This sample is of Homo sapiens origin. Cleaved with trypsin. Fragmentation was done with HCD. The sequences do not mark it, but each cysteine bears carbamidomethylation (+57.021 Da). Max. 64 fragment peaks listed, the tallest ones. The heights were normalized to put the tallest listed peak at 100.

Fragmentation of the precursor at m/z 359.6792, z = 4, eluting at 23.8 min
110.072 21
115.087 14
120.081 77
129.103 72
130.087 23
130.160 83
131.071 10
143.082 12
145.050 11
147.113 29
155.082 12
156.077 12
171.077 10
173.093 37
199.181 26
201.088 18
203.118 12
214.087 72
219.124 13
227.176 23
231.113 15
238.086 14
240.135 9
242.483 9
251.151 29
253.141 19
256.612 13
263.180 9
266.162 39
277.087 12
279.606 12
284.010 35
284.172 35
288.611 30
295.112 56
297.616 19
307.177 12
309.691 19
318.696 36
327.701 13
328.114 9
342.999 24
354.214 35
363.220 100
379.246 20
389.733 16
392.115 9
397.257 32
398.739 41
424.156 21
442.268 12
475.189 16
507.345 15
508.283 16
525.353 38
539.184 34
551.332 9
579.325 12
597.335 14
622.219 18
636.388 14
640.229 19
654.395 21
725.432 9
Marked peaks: 147.11 -> y1, 284.17 -> y2, 397.26 -> y3, 525.35 -> y4, 263.18 -> y4++, 654.40 -> y5, 327.70 -> y5++, 725.43 -> y6, 363.22 -> y6++, 242.48 -> y6+++, 398.74 -> y7++, 266.16 -> y7+++, 295.11 -> b2, 424.16 -> b3, 539.18 -> b4, 640.23 -> b5, 129.10 -> y1-H2O, 130.09 -> y1-NH3, 379.25 -> y3-H2O, 507.35 -> y4-H2O, 636.39 -> y5-H2O, 318.70 -> y5-H2O++, 354.21 -> y6-H2O++, 389.73 -> y7-H2O++, 231.11 -> b2-CH4SO, 622.22 -> b5-H2O, 115.09 -> internal AA-CO, 143.08 -> internal AA, 155.08 -> internal TA-H2O, 173.09 -> internal TA, 201.09 -> internal AE, 251.15 -> internal LH, 277.09 -> internal M[+15.9949]E, 392.12 -> internal M[+15.9949]ED, 442.27 -> internal AEKL, 110.07 -> imm H, 120.08 -> imm F
Best hit: FM[+15.9949]EDTAAEKLHK
Estimated probability: 0.99
Other possibilities: none
PTMs: oxidation on M2
Formula: C62H98N16O21S
Calculated monoisotopic mass: 1434.6813 Da
Mass error: +4.4 ppm
Measured neutral mass: 1434.688 Da
Stretches of unproven order: F1-M2